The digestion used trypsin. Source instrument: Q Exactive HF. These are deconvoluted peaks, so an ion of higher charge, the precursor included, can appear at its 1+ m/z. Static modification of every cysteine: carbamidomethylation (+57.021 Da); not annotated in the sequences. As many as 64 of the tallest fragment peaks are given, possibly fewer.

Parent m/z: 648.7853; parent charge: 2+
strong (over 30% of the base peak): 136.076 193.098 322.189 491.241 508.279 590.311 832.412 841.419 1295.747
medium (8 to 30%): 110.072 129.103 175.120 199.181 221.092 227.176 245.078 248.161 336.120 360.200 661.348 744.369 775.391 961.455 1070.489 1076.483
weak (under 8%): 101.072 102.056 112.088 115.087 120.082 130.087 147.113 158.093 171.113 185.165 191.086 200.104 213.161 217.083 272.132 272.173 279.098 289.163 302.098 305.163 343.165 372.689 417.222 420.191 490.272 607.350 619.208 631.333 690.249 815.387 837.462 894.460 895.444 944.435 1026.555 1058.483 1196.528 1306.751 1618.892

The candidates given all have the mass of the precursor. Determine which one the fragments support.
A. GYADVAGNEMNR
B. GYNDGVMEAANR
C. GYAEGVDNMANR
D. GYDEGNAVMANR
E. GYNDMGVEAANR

Best fit: D
Matched fragment ions of the b and y series: 4 for A, 5 for B, 6 for C, 12 for D and 5 for E.

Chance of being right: 0.99
Fragment ions: 175.120 (y1), 289.163 (y2), 360.200 (y3), 491.241 (y4), 590.311 (y5), 661.348 (y6), 775.391 (y7), 832.412 (y8), 961.455 (y9), 1076.483 (y10), 221.092 (b2), 336.120 (b3), 158.093 (y1-NH3), 815.387 (y8-NH3), 944.435 (y9-NH3), 619.208 (b6-NH3), 193.098 (a2), 171.113 (int AV), 217.083 (int DE-CO), 245.078 (int DE), 279.098 (int YD), 302.098 (int DEG), 102.056 (imm E), 112.088 (imm R-NH3), 136.076 (imm Y)